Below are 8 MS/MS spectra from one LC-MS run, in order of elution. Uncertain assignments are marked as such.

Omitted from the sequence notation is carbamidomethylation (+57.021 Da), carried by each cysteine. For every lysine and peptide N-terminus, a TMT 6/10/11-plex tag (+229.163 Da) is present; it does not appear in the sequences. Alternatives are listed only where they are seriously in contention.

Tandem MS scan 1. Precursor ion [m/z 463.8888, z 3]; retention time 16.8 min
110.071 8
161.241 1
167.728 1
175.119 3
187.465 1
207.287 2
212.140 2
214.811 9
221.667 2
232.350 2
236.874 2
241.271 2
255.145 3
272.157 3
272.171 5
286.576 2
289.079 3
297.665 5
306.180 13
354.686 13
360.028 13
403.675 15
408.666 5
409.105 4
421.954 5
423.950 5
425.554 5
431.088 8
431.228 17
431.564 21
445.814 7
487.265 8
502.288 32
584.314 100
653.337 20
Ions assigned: imm H (110.071), y1 (175.119), y2-17 (255.145), y2 (272.171), b5-98(2+) (354.686), b5(2+) (403.675), prec-98(3+) (431.228), prec-98(3+)+i (431.564), y4 (487.265), b3 (502.288), y5 (584.314), y6-98 (653.337)
Putative IDs:
#1 TNGHS(+79.97)PSQPR - 99%
Modifications: phosphorylation on S5
Precursor error: +3.2 ppm
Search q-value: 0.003
Neutral mass: 1388.645 Da

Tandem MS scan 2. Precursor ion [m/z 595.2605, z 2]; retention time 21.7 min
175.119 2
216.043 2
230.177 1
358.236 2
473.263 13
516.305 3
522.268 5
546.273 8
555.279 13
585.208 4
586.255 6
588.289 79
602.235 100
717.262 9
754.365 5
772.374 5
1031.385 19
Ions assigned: y1 (175.119), imm Y(ph) (216.043), b1 (358.236), b2 (473.263), prec-98(2+) (546.273), y4-17 (585.208), prec-18(2+) (586.255), b3 (588.289), y4 (602.235), y5 (717.262), b5-18 (754.365), b5 (772.374)
Putative IDs:
#1 QDDPSY(+79.97)R - 98%
Modifications: phosphorylation on Y6
Precursor error: +4.1 ppm
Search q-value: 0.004
Neutral mass: 1188.506 Da

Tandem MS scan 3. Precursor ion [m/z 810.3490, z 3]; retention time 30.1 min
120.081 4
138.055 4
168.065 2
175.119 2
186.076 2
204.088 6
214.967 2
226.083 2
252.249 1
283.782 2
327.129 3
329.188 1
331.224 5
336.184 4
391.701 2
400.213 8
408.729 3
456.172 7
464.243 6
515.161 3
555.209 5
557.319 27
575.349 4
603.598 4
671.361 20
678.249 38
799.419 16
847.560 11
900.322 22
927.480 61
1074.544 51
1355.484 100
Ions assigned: imm F (120.081), y1 (175.119), int. PDN (327.129), b1 (331.224), int. PDNE (456.172), y3 (555.209), b3 (557.319), b4 (671.361), y10(2+) (678.249), b5 (799.419), y6 (900.322), b6 (927.480), b7 (1074.544), y10 (1355.484)
Putative IDs:
#1 TPENQQFPDNESEEY(+79.97)HR - 99%
Modifications: phosphorylation on Y15
Precursor error: +3.3 ppm
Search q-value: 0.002
Neutral mass: 2428.025 Da

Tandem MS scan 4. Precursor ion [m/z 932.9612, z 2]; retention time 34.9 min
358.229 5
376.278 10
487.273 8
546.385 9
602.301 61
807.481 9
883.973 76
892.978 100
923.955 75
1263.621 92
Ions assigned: b1 (358.229), y1 (376.278), b2 (487.273), y3 (546.385), b3 (602.301), y6 (807.481), prec-98(2+) (883.973), prec-18(2+) (923.955), y10 (1263.621)
Putative IDs:
#1 QEDGGVY(+79.97)SSSGLK - 99%
Modifications: phosphorylation on Y7
Precursor error: +3.1 ppm
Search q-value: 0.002
Neutral mass: 1863.908 Da

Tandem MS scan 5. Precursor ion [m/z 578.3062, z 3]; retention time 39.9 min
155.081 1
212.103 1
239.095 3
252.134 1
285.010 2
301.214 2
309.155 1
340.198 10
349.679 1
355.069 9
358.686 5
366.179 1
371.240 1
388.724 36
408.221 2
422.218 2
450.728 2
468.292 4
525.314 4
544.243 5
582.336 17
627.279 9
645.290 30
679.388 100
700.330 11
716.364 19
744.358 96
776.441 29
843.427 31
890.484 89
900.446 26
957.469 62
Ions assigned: int. GP (155.081), int. GGP (212.103), int. GPP (252.134), int. GGPP (309.155), y7(2+) (340.198), y3 (371.240), y8(2+) (388.724), y4 (468.292), y5 (525.314), y6 (582.336), b3-18 (627.279), b3 (645.290), y7 (679.388), b4 (744.358), y8 (776.441), b5 (843.427), y10 (890.484), b6 (900.446), b7 (957.469)
Putative IDs:
#1 AY(+79.97)TVVGGPPGGPPVR - 99%
Modifications: phosphorylation on Y2
Precursor error: +3.2 ppm
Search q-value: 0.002
Neutral mass: 1731.897 Da

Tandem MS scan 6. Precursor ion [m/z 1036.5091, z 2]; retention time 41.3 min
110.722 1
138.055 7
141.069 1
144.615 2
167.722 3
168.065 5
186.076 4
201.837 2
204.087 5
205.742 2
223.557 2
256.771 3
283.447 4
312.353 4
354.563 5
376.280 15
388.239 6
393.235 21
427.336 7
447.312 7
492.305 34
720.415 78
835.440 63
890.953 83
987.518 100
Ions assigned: y1 (376.280), b1 (393.235), y2 (447.312), b2 (492.305), b4 (720.415), b5 (835.440), prec-98(2+) (987.518)
Putative IDs:
#1 YVLDDQY(+79.97)TSSSGAK - 50%
#2 YVLDDQYTSS(+79.97)SGAK - 10%
#3 YVLDDQYTS(+79.97)SSGAK - 10%
#4 YVLDDQYTSSS(+79.97)GAK - 10%
#5 other - 20%
Neutral mass: 2071.004 Da

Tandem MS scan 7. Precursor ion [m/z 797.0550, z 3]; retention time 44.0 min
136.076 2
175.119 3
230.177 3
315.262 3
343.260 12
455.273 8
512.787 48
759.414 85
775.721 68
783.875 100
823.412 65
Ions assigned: imm Y (136.076), y1 (175.119), a1 (315.262), b1 (343.260), b6(2+) (455.273), b7(2+) (512.787), y7-64 (759.414), prec-64(3+) (775.721), b11(2+) (783.875), y7 (823.412)
Putative IDs:
#1 LPPRSEDIY(+79.97)ADPAAYVM(+15.99)R - 90%
Modifications: phosphorylation on Y9 and oxidation on M17
Precursor error: +1.8 ppm
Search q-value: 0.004
Neutral mass: 2388.143 Da

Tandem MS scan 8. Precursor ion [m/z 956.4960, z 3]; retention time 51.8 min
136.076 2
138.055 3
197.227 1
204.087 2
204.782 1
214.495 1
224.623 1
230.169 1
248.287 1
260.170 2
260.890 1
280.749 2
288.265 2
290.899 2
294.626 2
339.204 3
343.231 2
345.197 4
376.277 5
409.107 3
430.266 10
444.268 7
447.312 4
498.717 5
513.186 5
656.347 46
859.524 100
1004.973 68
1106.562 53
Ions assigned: imm Y (136.076), whole tag (230.169), b1 (345.197), y1 (376.277), y6(2+) (430.266), b2 (444.268), y2 (447.312), b4 (656.347), y6 (859.524), b15(2+) (1004.973), y17(2+) (1106.562)
Putative IDs:
#1 DVPDGPLLREETY(+79.97)DVPPAFAK - 90%
Modifications: phosphorylation on Y13
Precursor error: +3.6 ppm
Neutral mass: 2866.466 Da

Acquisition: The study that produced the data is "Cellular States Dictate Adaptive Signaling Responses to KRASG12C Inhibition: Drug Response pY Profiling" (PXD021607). Species: Homo sapiens. Proteins were subjected to digestion with trypsin. The mass spectrometer used for acquisition was Q Exactive.